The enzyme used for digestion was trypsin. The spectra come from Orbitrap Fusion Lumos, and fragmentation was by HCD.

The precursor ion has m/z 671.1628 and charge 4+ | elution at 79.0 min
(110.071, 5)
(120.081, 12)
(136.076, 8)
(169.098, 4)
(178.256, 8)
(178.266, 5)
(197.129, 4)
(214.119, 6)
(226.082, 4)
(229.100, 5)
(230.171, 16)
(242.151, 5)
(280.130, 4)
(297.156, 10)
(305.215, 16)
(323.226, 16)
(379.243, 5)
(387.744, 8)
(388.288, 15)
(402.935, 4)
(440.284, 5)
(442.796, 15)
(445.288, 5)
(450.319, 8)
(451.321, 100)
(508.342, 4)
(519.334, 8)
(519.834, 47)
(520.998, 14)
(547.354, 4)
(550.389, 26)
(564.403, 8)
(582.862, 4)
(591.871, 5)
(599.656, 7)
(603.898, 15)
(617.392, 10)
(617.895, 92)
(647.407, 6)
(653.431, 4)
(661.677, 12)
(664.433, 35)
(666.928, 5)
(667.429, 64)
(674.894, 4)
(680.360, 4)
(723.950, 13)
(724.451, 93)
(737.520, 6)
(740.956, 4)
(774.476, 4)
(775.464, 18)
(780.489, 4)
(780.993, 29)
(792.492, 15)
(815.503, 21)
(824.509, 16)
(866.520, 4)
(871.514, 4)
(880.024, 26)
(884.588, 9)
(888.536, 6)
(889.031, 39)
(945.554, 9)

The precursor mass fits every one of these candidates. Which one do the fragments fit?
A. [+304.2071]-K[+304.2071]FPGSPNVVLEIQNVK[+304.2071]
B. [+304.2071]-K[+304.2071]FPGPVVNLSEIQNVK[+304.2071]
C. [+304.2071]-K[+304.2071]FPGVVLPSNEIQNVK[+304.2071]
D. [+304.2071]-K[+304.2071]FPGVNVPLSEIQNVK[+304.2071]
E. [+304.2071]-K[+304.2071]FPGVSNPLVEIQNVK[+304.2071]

Chosen: B ([+304.2071]-K[+304.2071]FPGPVVNLSEIQNVK[+304.2071]). Matched b and y fragment ions: 11 for A, 15 for B, 11 for C, 13 for D and 11 for E.

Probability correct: 0.99
Ion assignments: 120.081 = imm(F), 197.129 = internal PV, 214.119 = internal VN, 242.151 = internal IQ, 305.215 = tag ion, 442.796 = b2 2+, 451.321 = y1, 519.834 = b4 2+, 550.389 = y2, 617.895 = b6 2+, 647.407 = y3-NH3, 664.433 = y3, 667.429 = b7 2+, 674.894 = y9 2+, 724.451 = b8 2+, 737.520 = b1, 774.476 = y4-H2O, 775.464 = y4-NH3, 780.993 = b9 2+, 792.492 = y4, 815.503 = b10-H2O 2+, 824.509 = b10 2+, 880.024 = b11-H2O 2+, 884.588 = b2, 889.031 = b11 2+